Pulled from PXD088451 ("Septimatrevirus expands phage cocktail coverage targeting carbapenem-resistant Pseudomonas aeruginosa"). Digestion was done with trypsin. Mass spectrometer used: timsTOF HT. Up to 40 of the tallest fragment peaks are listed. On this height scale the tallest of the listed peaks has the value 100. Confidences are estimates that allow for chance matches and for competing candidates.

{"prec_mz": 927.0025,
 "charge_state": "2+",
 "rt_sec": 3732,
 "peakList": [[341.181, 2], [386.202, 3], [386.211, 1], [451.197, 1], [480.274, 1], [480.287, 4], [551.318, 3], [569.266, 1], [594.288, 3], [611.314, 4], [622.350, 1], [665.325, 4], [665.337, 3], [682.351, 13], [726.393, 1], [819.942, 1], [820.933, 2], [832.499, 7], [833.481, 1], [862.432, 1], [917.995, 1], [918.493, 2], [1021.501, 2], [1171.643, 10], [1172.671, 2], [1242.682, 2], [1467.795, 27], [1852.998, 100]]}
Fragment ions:
y4	480.287
y5 +A	551.318
y8 +PAL	832.499
y11 +PQN	1171.643
y12 +A	1242.682
y14 +PQ	1467.795
y16^2 +GN	819.942
b4	386.202
b6 +PQ	611.314
b7 +A	682.351
b10 +PQN	1021.501
b6-NH3	594.288
b7-NH3	665.325
precursor-H2O^2	917.995
precursor-NH3^2	918.493
precursor	1852.998
Candidate: LTGNPQAPQNPALAGYLK (confidence 0.90)
Formula: C83H133N23O25 | Calculated mass: 1851.9843 Da | Mass error: +3.3 ppm | Matched intensity: 91% | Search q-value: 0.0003 | Observed mass: 1851.990 Da | Order taken from the database: L1-T2, G3-N4, P5-Q6, P8-N10, P11-L13, G15-K18